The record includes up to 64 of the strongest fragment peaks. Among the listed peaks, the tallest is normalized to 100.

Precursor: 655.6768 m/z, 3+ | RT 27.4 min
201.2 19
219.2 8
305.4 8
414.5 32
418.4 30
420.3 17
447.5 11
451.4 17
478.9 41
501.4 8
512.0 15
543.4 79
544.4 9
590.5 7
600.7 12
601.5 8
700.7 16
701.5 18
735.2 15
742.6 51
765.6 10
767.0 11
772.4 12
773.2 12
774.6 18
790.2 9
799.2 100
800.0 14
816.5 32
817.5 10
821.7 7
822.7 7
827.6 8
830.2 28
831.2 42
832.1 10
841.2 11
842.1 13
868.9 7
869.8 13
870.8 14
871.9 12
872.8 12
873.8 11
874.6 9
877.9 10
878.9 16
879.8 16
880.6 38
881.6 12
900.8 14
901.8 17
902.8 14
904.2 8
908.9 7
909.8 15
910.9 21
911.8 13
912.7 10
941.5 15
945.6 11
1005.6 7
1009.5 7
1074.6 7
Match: [iTRAQ8plex]-LM[Oxidation]AEDEEGYRK[iTRAQ8plex]
Confidence: 99%
Modified residues: an iTRAQ 8-plex tag on the N-terminus, oxidation on M2 and an iTRAQ 8-plex tag on K11; Formula: C70[13C]14H137N21[15N]2O28S; Calculated mass: 1964.0135 Da; Explained intensity: 28%; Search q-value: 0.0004; Precursor neutral mass: 1964.009 Da; Order not fixed by the main ion series: M2-E4, G8-R10
Annotated peaks:
m/z 414.5: y4^2
m/z 418.4: b1
m/z 451.4: y1
m/z 478.9: y5^2
m/z 543.4: y6^2
m/z 590.5: y2-17
m/z 600.7: y7^2
m/z 765.6: b4 or y10-18^2
m/z 774.6: y10^2
m/z 827.6: y4
m/z 880.6: b5
m/z 881.6: b5 13C
m/z 1009.5: b6

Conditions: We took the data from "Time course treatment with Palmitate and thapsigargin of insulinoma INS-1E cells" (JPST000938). Material from Rattus rattus was analysed. The sample: material: INS-1E insulinoma cells; strain: INS-1E. Digestion of the proteins employed trypsin. Fragmentation by CID; spectra measured on LTQ Orbitrap Velos. Low-resolution MS/MS; allow 0.5 m/z on fragment masses.